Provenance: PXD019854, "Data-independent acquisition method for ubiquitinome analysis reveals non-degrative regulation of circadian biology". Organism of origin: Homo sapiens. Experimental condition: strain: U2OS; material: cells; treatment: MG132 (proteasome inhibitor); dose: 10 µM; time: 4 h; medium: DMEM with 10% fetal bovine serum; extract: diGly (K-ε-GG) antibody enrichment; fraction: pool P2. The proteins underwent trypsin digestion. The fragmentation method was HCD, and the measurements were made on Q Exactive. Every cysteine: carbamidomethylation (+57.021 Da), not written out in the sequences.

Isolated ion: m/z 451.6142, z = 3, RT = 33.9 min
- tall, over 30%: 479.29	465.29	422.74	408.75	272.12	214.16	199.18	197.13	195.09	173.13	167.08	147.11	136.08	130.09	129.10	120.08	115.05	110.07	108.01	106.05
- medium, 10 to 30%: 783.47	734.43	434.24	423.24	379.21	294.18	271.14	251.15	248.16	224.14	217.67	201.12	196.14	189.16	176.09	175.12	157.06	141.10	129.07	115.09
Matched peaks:
147.11,y1
248.16,y2
783.47,y7
129.10,y1-H2O
130.09,y1-NH3
199.18,a2
423.24,int TAHL
110.07,immonium H
Match: IITK(gg)TAHLITK (prob. 90%)
Molecular formula: C61H109N17O17; Monoisotopic mass: 1351.8187 Da; Error: +1.5 ppm; Matched intensity: 31%; Bond coverage: 3 of 10; From protein: Nesprin-1 (SYNE1, Q8NF91); Position in protein: 765-775